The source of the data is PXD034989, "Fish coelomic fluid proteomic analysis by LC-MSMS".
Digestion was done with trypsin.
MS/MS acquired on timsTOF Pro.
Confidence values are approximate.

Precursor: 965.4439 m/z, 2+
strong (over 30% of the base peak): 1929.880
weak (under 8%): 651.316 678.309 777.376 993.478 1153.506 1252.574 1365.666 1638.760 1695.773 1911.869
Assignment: SFGSGELVC(cam)GERPMFEK [good, 90%]
Mods: carbamidomethylation on C9 | Chemical formula: C83H128N22O27S2 | Precursor mass error: -1.5 ppm | Cleavages seen: 7 of 16 | Precursor neutral mass: 1928.873 Da
Interpreted peaks:
- 1929.880: precursor
- 651.316: y5
- 1695.773: y15
- 777.376: b8
- 1252.574: y10
- 1153.506: y9
- 1638.760: y14
- 1365.666: y11
- 678.309: b7
- 993.478: y8